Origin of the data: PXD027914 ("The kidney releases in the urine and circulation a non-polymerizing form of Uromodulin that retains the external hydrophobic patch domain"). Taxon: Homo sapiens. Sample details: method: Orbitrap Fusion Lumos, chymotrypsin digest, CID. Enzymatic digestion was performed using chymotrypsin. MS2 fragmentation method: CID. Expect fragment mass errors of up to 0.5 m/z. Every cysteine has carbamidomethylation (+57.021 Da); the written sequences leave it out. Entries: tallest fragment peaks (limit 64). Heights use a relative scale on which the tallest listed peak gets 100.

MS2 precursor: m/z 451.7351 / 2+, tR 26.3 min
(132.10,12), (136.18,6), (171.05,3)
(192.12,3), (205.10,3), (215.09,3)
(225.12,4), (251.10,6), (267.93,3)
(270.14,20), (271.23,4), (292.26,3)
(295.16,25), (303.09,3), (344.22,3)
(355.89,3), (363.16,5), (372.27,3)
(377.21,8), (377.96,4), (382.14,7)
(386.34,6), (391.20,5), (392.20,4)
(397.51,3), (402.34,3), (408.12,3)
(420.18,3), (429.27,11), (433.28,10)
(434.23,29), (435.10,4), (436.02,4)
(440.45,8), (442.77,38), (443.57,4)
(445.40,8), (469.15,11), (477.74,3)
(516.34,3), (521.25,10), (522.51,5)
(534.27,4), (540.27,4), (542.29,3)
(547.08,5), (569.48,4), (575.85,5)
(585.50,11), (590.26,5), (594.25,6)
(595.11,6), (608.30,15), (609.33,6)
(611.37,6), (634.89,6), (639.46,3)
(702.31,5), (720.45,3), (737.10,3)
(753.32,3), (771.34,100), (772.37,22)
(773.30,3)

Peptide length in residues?
Its length is 8 residues.

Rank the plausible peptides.
KYAASSYL [99%]

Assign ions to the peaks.
132.10 = y1+ +L, 295.16 = y2+ +Y, 382.14 = y3+ +S, 469.15 = y4+ +S, 540.27 = y5+ +A, 611.37 = y6+ +A, 292.26 = b2+ +KY, 363.16 = b3+ +A, 434.23 = b4+ +A, 521.25 = b5+ +S, 608.30 = b6+ +S, 771.34 = b7+ +Y, 590.26 = b6-H2O+, 753.32 = b7-H2O+, 442.77 = p-H2O++, 435.10 = b4+ 13C, 609.33 = b6+ 13C, 772.37 = b7+ 13C

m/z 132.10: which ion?
Assignment for m/z 132.10: y1+, i.e. the last residue (L), charge 1+.